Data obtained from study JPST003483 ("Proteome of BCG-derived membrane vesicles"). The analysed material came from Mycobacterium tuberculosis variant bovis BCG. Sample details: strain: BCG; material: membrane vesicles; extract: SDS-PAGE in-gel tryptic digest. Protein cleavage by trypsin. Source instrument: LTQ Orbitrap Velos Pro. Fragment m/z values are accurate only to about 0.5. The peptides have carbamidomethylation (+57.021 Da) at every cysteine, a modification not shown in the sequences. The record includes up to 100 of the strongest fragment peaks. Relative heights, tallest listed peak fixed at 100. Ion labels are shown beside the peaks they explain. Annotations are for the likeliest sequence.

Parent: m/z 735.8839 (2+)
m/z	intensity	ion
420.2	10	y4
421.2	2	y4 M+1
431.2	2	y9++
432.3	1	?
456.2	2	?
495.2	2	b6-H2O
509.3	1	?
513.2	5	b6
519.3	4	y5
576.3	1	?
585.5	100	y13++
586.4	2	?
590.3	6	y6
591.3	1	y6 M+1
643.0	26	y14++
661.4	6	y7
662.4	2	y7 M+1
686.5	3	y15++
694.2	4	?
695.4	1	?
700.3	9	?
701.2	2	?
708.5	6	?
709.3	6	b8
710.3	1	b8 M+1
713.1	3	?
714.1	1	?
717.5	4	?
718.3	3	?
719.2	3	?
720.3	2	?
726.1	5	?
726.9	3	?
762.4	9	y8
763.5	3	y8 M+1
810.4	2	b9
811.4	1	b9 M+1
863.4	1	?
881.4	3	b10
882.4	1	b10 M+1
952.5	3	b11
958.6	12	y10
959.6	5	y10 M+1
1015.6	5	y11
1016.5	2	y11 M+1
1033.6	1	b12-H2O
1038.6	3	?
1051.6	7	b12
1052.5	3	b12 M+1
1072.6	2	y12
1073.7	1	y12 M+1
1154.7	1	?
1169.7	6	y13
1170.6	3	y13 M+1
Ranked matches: {"VSDPGGPVTAAVSTGR": "99%"}
Calculated mass: 1469.7474 Da | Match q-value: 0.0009 | Observed mass: 1469.753 Da | Specificity: one end was not made by the enzyme